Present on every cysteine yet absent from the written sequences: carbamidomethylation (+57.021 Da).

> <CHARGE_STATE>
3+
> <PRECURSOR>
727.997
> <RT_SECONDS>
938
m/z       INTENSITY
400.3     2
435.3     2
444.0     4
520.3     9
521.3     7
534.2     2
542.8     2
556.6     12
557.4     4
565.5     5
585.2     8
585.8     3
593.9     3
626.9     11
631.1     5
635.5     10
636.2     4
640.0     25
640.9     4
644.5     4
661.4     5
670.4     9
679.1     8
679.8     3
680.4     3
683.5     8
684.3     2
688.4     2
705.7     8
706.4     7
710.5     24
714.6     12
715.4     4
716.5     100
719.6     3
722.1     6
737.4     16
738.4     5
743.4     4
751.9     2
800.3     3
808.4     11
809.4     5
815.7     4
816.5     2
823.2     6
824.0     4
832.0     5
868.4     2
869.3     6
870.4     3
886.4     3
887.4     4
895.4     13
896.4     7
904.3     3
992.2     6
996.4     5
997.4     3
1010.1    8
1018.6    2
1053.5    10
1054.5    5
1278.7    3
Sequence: QASQHHGASPGAGTSAGCPFEK
Probability: 99%
Mods: only the fixed ones
Molecular formula: C90H136N30O32S
Calculated monoisotopic mass: 2180.9658 Da
Explained intensity: 37%
Observed mass: 2180.969 Da
Residues whose order the peaks leave open: Q1-A8, P10-A12, P19-K22
Marked peaks:
520.3: y4+
680.4: y5+
737.4: y6+
808.4: y7+
895.4: y8+
996.4: y9+
1053.5: y10+
1278.7: y13+
640.0: y13++
683.5: y14++
904.3: b9+
565.5: b12++
593.9: b13++
644.5: b14++
751.9: b17++
832.0: b18++
534.2: b5-H2O+
800.3: b8-NH3+
886.4: b9-H2O+
887.4: b9-NH3+
635.5: b14-H2O++
714.6: b16-H2O++
809.4: y7+ iso1
896.4: y8+ iso1
997.4: y9+ iso1
1054.5: y10+ iso1

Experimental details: Sample details: run type: standard; material: synthetic tryptic peptide pool. Spectra were recorded on Orbitrap Fusion ETD using CID fragmentation. Fragments were measured at unit resolution, so match them within 0.5 m/z. No biological sample was used; the peptides were synthesised.